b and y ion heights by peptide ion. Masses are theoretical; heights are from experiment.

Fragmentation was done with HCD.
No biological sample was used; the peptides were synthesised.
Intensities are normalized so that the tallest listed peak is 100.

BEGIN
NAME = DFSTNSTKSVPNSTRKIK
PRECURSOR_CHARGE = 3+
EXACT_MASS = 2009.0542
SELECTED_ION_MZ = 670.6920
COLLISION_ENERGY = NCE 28
    m/z (Th)        Abund   assignment
--------------------------------------
     147.113         12.2           y1
     260.197          2.0           y2
     263.103         32.6           b2
     350.135          8.2           b3
     472.288         57.1        y8^2+
     521.822          4.1        y9^2+
     565.338          6.1       y10^2+
     629.385          8.2       y11^2+
     679.909         14.3       y12^2+
     723.425         26.5       y13^2+
     732.473          4.1           y6
     780.447         44.9       y14^2+
     830.971         42.8       y15^2+
     846.516          4.1           y7
     874.487        100.0       y16^2+
     875.940          6.1       b16^2+
     932.482         12.2       b17^2+
     943.568         44.9           y8
     968.432          8.2           b9
    1067.500          8.2          b10
    1129.669          4.1          y10
END

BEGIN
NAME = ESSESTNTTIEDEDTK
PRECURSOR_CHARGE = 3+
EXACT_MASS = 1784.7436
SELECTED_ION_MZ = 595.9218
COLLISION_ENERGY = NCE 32
    m/z (Th)        Abund   assignment
--------------------------------------
     147.113          4.0           y1
     217.082         76.0           b2
     248.160          8.0           y2
     304.114         20.0           b3
     363.187          6.0           y3
     433.157         14.0           b4
     492.230         10.0           y4
     520.189          6.0           b5
     607.257         34.0           y5
     621.236          6.0           b6
     735.279          8.0           b7
     736.300        100.0           y6
     836.327          6.0           b8
     849.384         58.0           y7
     937.375          4.0           b9
     950.431         26.0           y8
    1051.479          4.0           y9
END

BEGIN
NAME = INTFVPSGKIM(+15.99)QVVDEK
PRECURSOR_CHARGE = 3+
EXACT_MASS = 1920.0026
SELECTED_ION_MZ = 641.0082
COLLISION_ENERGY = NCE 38
    m/z (Th)        Abund   assignment
--------------------------------------
     147.113         89.0           y1
     228.134        100.0           b2
     276.155         79.0           y2
     329.182         57.0           b3
     391.182         48.0           y3
     490.251         33.0           y4
     553.300          6.0        y9^2+
     581.810         12.0       y10^2+
     589.319         16.0           y5
     625.326         32.0       y11^2+
     673.853         80.0       y12^2+
     717.378         12.0           y6
     723.387         12.0       y13^2+
     864.413         18.0           y7
     977.497         16.0           y8
    1162.614          7.0          y10
    1249.646         13.0          y11
    1346.698         19.0          y12
END

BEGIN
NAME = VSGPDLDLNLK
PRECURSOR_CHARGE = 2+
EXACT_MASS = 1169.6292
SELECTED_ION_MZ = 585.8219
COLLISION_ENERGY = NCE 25
    m/z (Th)        Abund   assignment
--------------------------------------
     147.113          4.0           y1
     187.108         25.0           b2
     244.129          2.0           b3
     260.197          3.0           y2
     374.240          5.0           y3
     456.209          3.0           b5
     464.261         61.0        y8^2+
     487.324          8.0           y4
     492.772        100.0        y9^2+
     536.288         44.0       y10^2+
     569.293          2.0           b6
     602.351         24.0           y5
     684.320          2.0           b7
     715.435         14.0           y6
     830.462         14.0           y7
     927.515         19.0           y8
     984.536         55.0           y9
    1071.568         33.0          y10
END

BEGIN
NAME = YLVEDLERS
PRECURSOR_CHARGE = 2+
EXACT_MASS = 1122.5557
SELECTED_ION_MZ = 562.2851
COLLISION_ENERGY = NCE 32
    m/z (Th)        Abund   assignment
--------------------------------------
     262.151          5.0           y2
     277.155         37.0           b2
     376.223          3.0           b3
     391.194          4.0           y3
     504.278         18.0           y4
     505.266          2.0           b4
     619.305         25.0           y5
     748.347         57.0           y6
     847.416        100.0           y7
     960.500         14.0           y8
END

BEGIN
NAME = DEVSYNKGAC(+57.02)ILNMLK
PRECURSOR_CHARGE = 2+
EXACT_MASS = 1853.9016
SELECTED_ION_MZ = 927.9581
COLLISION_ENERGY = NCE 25
    m/z (Th)        Abund   assignment
--------------------------------------
     147.113         33.0           y1
     245.077         40.0           b2
     260.197         35.0           y2
     344.145         31.0           b3
     391.237         24.0           y3
     431.177         20.0           b4
     505.280         32.0           y4
     618.364         25.0           y5
     619.280         13.0       b11^2+
     631.341         19.0       y11^2+
     675.822         13.0       b12^2+
     712.873         36.0       y12^2+
     732.843         41.0       b13^2+
     756.389         80.0       y13^2+
     798.363         74.0       b14^2+
     805.923         66.0       y14^2+
     870.445         82.0       y15^2+
     891.479         25.0           y7
     962.516         14.0           y8
    1019.538        100.0           y9
    1147.633         26.0          y10
    1261.676         31.0          y11
    1350.636         11.0          b12
END

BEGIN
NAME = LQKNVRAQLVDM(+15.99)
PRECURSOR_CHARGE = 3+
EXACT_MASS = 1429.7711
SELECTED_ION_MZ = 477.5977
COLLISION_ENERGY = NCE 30
    m/z (Th)        Abund   assignment
--------------------------------------
     166.053         90.0           y1
     242.150         56.0           b2
     281.080        100.0           y2
     370.232          2.0        b6^2+
     380.149          4.0           y3
     405.751         12.0        b7^2+
     469.780         68.0        b8^2+
     484.288          5.0           b4
     526.322         89.0        b9^2+
     575.856         30.0       b10^2+
     583.356          2.0           b5
     595.322          2.0       y10^2+
     633.370         60.0       b11^2+
     659.351          3.0       y11^2+
     810.494         25.0           b7
     938.553         11.0           b8
    1051.637         12.0           b9
END